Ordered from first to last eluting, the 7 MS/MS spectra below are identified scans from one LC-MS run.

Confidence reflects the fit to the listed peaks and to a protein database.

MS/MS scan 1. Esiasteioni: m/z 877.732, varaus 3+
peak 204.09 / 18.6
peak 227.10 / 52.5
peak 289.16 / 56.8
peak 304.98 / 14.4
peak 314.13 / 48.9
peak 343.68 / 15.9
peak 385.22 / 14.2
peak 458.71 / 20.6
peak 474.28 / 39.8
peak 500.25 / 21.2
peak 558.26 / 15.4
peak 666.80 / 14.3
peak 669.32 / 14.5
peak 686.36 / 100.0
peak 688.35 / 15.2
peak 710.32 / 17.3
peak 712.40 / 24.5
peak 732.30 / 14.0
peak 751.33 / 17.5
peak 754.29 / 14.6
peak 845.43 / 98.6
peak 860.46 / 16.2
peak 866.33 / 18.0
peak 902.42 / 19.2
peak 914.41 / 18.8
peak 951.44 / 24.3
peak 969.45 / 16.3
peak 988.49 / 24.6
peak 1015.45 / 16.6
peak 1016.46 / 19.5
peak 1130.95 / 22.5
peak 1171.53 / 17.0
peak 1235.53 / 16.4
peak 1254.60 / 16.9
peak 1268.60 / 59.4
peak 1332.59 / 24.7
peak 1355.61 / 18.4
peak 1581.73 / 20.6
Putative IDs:
1. QEQNKC(cam)VVPESPGYTYM(ox)SLDGGR - high, 90%
Modified residues: carbamidomethylation on C6 and oxidation on M17; Intensity explained: 34%; Bonds covered: 7 of 22; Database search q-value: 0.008
Fragment matches:
| m/z | ion |
|---|---|
| 289.16 | y3+ |
| 751.33 | y7+ |
| 914.41 | y8+ |
| 1015.45 | y9+ |
| 1235.53 | y11+ |
| 1332.59 | y12+ |
| 666.80 | y12++ |
| 710.32 | y13++ |
| 500.25 | y5-NH3+ |
| 1268.60 | y12-CH4SO+ |
| 969.45 | b8-NH3+ |
| 314.13 | internal PES |
| 1016.46 | y9+ isotope |

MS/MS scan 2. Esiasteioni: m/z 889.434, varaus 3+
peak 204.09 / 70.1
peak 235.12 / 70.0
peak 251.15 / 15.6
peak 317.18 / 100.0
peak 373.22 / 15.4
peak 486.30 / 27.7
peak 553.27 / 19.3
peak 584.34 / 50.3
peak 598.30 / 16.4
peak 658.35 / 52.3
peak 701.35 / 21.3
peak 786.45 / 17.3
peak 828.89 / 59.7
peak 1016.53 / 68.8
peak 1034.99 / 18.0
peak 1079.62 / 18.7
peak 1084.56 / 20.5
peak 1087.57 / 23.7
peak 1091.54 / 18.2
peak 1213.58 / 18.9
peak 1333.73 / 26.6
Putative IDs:
1. YSPHLFANTVDNGYATEKGDLTPR - high, 90%
Modified residues: none; Intensity explained: 34%; Bonds covered: 8 of 23; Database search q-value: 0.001; From protein: Adenosine deaminase (DPMN_046898, A0A9D4HYM2)
Fragment matches:
| m/z | ion |
|---|---|
| 373.22 | y3+ |
| 486.30 | y4+ |
| 658.35 | y6+ |
| 786.45 | y7+ |
| 1016.53 | y9+ |
| 1087.57 | y10+ |
| 1034.99 | y19++ |
| 1091.54 | y20++ |
| 598.30 | b5+ |

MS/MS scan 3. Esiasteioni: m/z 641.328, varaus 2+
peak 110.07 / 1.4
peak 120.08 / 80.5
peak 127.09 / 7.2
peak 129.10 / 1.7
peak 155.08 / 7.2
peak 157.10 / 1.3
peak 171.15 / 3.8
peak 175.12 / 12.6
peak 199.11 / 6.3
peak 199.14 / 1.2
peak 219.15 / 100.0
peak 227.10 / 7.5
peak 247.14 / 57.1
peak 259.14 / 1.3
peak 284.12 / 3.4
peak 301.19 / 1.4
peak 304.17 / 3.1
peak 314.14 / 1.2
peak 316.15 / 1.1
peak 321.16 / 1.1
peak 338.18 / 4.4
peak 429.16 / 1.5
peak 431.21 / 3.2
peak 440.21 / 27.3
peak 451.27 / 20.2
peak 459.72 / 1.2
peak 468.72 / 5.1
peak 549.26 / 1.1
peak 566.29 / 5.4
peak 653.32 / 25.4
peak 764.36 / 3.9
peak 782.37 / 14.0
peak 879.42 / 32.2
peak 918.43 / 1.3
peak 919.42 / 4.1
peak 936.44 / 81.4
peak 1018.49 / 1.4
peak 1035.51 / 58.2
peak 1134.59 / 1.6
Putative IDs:
1. FVVGPESDLYR - very high, 99%
Modified residues: none; Intensity explained: 98%; Bonds covered: 9 of 10; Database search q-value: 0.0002
Fragment matches:
| m/z | ion |
|---|---|
| 175.12 | y1+ |
| 338.18 | y2+ |
| 451.27 | y3+ |
| 566.29 | y4+ |
| 653.32 | y5+ |
| 782.37 | y6+ |
| 879.42 | y7+ |
| 440.21 | y7++ |
| 936.44 | y8+ |
| 468.72 | y8++ |
| 1035.51 | y9+ |
| 247.14 | b2+ |
| 321.16 | y2-NH3+ |
| 549.26 | y4-NH3+ |
| 764.36 | y6-H2O+ |
| 431.21 | y7-H2O++ |
| 918.43 | y8-H2O+ |
| 919.42 | y8-NH3+ |
| 459.72 | y8-H2O++ |
| 219.15 | a2+ |
| 127.09 | internal GP-CO |
| 129.10 | internal VG-CO |
| 155.08 | internal GP |
| 157.10 | internal VG |
| 171.15 | internal VV-CO |
| 199.11 | internal PE-CO |
| 199.14 | internal VV |
| 227.10 | internal PE |
| 284.12 | internal GPE |
| 314.14 | internal PES |
| 316.15 | internal SDL |
| 429.16 | internal PESD |
| 120.08 | imm. F |

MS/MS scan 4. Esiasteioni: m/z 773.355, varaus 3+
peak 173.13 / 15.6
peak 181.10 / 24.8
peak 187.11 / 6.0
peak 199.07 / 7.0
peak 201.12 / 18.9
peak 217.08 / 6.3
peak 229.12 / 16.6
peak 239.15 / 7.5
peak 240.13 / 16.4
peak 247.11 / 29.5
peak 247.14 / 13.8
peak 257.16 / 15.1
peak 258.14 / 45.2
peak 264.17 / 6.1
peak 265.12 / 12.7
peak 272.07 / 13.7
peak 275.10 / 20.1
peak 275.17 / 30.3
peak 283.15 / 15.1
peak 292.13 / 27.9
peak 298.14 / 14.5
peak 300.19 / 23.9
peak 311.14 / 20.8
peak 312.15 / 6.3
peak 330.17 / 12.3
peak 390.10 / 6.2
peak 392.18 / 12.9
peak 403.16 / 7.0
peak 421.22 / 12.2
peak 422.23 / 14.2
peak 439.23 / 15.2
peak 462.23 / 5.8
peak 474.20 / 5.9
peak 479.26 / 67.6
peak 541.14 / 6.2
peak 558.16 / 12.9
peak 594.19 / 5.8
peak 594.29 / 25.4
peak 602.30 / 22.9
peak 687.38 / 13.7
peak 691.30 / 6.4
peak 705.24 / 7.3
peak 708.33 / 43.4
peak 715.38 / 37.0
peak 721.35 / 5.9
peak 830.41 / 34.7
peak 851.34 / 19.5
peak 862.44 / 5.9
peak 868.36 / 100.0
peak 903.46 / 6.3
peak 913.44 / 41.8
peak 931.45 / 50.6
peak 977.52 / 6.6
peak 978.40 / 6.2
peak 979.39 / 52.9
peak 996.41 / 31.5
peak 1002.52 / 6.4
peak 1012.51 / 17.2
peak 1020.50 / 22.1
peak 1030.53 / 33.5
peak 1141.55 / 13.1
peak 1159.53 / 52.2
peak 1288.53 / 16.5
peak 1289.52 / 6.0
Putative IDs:
1. KYFYLDTVEYQC(cam)NDGFQK - very high, 99%
Modified residues: carbamidomethylation on C12; Intensity explained: 80%; Bonds covered: 13 of 17; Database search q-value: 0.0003; From protein: Sushi, von Willebrand factor type A, EGF and pentraxin domain-containing protein 1 (DPMN_082738, A0A9D3Y9T2)
Fragment matches:
| m/z | ion |
|---|---|
| 275.17 | y2+ |
| 422.23 | y3+ |
| 479.26 | y4+ |
| 240.13 | y4++ |
| 594.29 | y5+ |
| 708.33 | y6+ |
| 868.36 | y7+ |
| 996.41 | y8+ |
| 1288.53 | y10+ |
| 439.23 | b3+ |
| 602.30 | b4+ |
| 715.38 | b5+ |
| 830.41 | b6+ |
| 931.45 | b7+ |
| 1030.53 | b8+ |
| 257.16 | y2-H2O+ |
| 258.14 | y2-NH3+ |
| 462.23 | y4-NH3+ |
| 691.30 | y6-NH3+ |
| 851.34 | y7-NH3+ |
| 978.40 | y8-H2O+ |
| 979.39 | y8-NH3+ |
| 421.22 | b3-H2O+ |
| 913.44 | b7-H2O+ |
| 1012.51 | b8-H2O+ |
| 1141.55 | b9-H2O+ |
| 264.17 | a2+ |
| 687.38 | a5+ |
| 903.46 | a7+ |
| 1159.53 | prec++ |
| 173.13 | internal TV-CO |
| 199.07 | internal DT-H2O |
| 201.12 | internal TV |
| 217.08 | internal DT |
| 229.12 | internal LD |
| 283.15 | internal YF-CO |
| 292.13 | internal YQ |
| 311.14 | internal YF |
| 312.15 | internal LDT-H2O |
| 330.17 | internal LDT |
| 390.10 | internal C(cam)ND |
| 392.18 | internal YLD |
| 474.20 | internal YFY |

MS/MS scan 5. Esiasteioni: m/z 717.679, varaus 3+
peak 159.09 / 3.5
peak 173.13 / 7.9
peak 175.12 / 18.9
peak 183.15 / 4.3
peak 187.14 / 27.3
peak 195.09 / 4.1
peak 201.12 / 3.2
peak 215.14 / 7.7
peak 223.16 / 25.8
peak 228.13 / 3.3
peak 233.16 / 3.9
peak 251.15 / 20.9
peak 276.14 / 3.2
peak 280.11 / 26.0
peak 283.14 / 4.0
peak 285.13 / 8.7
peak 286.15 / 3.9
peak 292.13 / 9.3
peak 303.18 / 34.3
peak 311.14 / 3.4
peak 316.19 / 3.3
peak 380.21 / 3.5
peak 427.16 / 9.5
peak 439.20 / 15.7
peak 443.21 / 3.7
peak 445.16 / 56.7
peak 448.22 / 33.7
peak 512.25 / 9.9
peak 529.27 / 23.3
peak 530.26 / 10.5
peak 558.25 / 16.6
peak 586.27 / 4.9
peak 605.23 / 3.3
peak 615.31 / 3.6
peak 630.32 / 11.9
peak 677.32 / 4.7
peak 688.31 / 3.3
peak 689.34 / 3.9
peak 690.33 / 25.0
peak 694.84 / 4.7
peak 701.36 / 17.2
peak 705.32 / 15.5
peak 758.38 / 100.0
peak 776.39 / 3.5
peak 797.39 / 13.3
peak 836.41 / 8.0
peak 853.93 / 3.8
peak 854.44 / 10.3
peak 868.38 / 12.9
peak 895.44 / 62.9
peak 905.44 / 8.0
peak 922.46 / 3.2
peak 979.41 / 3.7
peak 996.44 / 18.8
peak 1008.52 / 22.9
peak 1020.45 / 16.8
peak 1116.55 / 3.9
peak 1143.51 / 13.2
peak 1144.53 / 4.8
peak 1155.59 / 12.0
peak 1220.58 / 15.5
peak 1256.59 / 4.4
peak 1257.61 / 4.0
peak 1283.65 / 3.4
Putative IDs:
1. C(cam)FHIFYQFLHGATPEQR - very high, 99%
Modified residues: carbamidomethylation on C1; Intensity explained: 76%; Bonds covered: 14 of 16; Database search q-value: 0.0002; From protein: Myosin motor domain-containing protein (DPMN_026642, A0A9D4RDQ0)
Fragment matches:
| m/z | ion |
|---|---|
| 175.12 | y1+ |
| 303.18 | y2+ |
| 529.27 | y4+ |
| 630.32 | y5+ |
| 701.36 | y6+ |
| 758.38 | y7+ |
| 895.44 | y8+ |
| 448.22 | y8++ |
| 1008.52 | y9+ |
| 1155.59 | y10+ |
| 1283.65 | y11+ |
| 797.39 | y13++ |
| 853.93 | y14++ |
| 922.46 | y15++ |
| 445.16 | b3+ |
| 558.25 | b4+ |
| 705.32 | b5+ |
| 868.38 | b6+ |
| 996.44 | b7+ |
| 1143.51 | b8+ |
| 1256.59 | b9+ |
| 286.15 | y2-NH3+ |
| 512.25 | y4-NH3+ |
| 427.16 | b3-H2O+ |
| 979.41 | b7-NH3+ |
| 280.11 | a2+ |
| 677.32 | a5+ |
| 195.09 | internal HG |
| 223.16 | internal HI-CO |
| 251.15 | internal HI |
| 276.14 | internal QF |
| 283.14 | internal FY-CO |
| 285.13 | internal FH |
| 292.13 | internal YQ |
| 311.14 | internal FY |
| 439.20 | internal FYQ |

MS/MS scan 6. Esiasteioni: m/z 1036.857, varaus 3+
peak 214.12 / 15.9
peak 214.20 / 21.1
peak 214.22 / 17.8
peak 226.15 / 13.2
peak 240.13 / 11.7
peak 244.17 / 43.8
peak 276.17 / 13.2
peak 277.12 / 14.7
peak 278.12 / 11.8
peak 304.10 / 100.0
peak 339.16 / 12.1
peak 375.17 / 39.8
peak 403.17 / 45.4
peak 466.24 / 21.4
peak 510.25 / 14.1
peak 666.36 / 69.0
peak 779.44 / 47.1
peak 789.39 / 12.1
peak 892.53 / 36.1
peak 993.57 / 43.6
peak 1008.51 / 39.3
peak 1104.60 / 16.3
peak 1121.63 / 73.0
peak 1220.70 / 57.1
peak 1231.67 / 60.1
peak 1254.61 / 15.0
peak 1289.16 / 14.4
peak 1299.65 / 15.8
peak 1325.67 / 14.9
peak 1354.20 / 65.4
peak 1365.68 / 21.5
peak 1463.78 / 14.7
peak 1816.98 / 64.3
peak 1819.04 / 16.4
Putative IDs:
1. (ac)-M(ox)NVEDSGPEFKPKEEIVQTLLSLGFSR - high, 90%
Modified residues: acetylation on the N-terminus and oxidation on M1; Intensity explained: 63%; Bonds covered: 11 of 26; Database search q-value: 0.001
Fragment matches:
| m/z | ion |
|---|---|
| 466.24 | y4+ |
| 666.36 | y6+ |
| 779.44 | y7+ |
| 892.53 | y8+ |
| 993.57 | y9+ |
| 1121.63 | y10+ |
| 1220.70 | y11+ |
| 1231.67 | y22++ |
| 1289.16 | y23++ |
| 304.10 | b2+ |
| 403.17 | b3+ |
| 1104.60 | y10-NH3+ |
| 339.16 | b3-CH4SO+ |
| 375.17 | a3+ |
| 214.12 | internal NV |
| 226.15 | internal KP |
| 276.17 | internal FK |
| 277.12 | internal EF |

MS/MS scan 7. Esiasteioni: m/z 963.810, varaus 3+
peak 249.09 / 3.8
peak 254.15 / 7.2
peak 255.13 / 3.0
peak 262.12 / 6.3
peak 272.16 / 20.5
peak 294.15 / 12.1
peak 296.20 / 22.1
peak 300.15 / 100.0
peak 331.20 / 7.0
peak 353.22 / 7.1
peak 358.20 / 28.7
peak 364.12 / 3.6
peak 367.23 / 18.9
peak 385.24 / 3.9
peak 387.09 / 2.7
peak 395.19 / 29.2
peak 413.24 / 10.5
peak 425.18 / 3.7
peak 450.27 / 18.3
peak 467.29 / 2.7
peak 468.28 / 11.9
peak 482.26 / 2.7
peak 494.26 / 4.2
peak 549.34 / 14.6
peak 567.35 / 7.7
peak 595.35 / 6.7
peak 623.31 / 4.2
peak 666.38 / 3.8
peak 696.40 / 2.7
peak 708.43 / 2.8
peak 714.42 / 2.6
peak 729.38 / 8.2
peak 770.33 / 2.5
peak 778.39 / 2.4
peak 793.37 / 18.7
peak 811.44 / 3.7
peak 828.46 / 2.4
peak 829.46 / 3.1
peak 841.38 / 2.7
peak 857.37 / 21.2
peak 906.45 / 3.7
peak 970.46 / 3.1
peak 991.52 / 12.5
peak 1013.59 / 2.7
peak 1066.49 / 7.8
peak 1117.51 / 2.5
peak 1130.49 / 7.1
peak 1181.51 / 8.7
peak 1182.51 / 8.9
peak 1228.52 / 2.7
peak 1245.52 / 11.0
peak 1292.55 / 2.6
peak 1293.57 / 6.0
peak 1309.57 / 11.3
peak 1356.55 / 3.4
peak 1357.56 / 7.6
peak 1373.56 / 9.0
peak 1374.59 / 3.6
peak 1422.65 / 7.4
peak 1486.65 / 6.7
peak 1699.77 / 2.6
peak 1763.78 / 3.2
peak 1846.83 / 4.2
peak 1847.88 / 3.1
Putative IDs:
1. GEILPVVATVFNYLQDC(cam)ISM(ox)EVTM(ox)K - very high, 99%
Modified residues: carbamidomethylation on C17, oxidation on M20 and oxidation on M24; Intensity explained: 70%; Bonds covered: 15 of 24; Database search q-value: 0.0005
Fragment matches:
| m/z | ion |
|---|---|
| 294.15 | y2+ |
| 395.19 | y3+ |
| 494.26 | y4+ |
| 623.31 | y5+ |
| 770.33 | y6+ |
| 857.37 | y7+ |
| 970.46 | y8+ |
| 1130.49 | y9+ |
| 1245.52 | y10+ |
| 1373.56 | y11+ |
| 1486.65 | y12+ |
| 1763.78 | y14+ |
| 300.15 | b3+ |
| 413.24 | b4+ |
| 708.43 | b7+ |
| 331.20 | y3-CH4SO+ |
| 793.37 | y7-CH4SO+ |
| 1066.49 | y9-CH4SO+ |
| 1181.51 | y10-CH4SO+ |
| 1309.57 | y11-CH4SO+ |
| 1356.55 | y11-NH3+ |
| 1422.65 | y12-CH4SO+ |
| 1699.77 | y14-CH4SO+ |
| 1846.83 | y15-CH4SO+ |
| 272.16 | a3+ |
| 385.24 | a4+ |
| 249.09 | internal TM(ox) |
| 262.12 | internal FN |
| 296.20 | internal PVV |
| 364.12 | internal SM(ox)E |
| 367.23 | internal PVVA |
| 425.18 | internal FNY |
| 468.28 | internal PVVAT |
| 567.35 | internal PVVATV |
| 1182.51 | y10-CH4SO+ isotope |

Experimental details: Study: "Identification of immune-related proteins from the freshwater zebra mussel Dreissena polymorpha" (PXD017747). Biological source: Dreissena polymorpha. Protease used: trypsin. Measurements were performed with Q Exactive HF as the instrument.